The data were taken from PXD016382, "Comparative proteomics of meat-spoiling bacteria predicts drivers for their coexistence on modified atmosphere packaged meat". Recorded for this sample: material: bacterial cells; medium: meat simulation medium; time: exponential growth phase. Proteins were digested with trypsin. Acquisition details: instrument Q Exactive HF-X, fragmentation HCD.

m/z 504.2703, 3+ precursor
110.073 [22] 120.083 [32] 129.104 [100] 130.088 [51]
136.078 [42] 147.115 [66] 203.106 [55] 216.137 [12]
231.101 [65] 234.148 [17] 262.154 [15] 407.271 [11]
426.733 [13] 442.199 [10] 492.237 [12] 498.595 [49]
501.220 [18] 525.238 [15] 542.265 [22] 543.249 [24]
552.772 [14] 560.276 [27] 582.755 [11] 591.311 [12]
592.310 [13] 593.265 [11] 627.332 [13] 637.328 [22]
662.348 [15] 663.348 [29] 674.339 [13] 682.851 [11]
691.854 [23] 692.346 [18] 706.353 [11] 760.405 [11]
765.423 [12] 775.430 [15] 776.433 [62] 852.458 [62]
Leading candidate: KESNTVSKDDFIK (99%)
Modifications: none | Chemical formula: C65H107N17O24 | Calculated monoisotopic mass: 1509.7675 Da | Explained intensity: 56% | Bonds covered: 8 of 12 | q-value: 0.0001 | Protein's organism: Brochothrix thermosphacta | Residues whose order the peaks leave open: S3-T5, F11-I12
Peak assignments:
110.073 [22](n/a) 120.083 [32](immonium F) 129.104 [100](y(1)-18) 130.088 [51](y(1)-17)
136.078 [42](n/a) 147.115 [66](y(1)) 203.106 [55](n/a) 216.137 [12](internal SK)
231.101 [65](n/a) 234.148 [17](n/a) 262.154 [15](n/a) 407.271 [11](y(3))
426.733 [13](y(7)(2+)) 442.199 [10](b(4)-17) 492.237 [12](n/a) 498.595 [49](precursor-17(3+))
501.220 [18](n/a) 525.238 [15](n/a) 542.265 [22](b(5)-18) 543.249 [24](b(5)-17)
552.772 [14](b(10)(2+)) 560.276 [27](b(5)) 582.755 [11](n/a) 591.311 [12](n/a)
592.310 [13](n/a) 593.265 [11](n/a) 627.332 [13](y(11)(2+)) 637.328 [22](y(5))
662.348 [15](n/a) 663.348 [29](n/a) 674.339 [13](b(12)-17(2+)) 682.851 [11](b(12)(2+))
691.854 [23](y(12)(2+)) 692.346 [18](n/a) 706.353 [11](n/a) 760.405 [11](n/a)
765.423 [12](y(6)) 775.430 [15](n/a) 776.433 [62](n/a) 852.458 [62](y(7))
Further peaks fit a co-eluting peptide: TELAVSEEK/2 at m/z 503.26, with 231.101 b(2) | 492.237 y(4) | 591.311 y(5) | 662.348 y(6) | 775.430 y(7)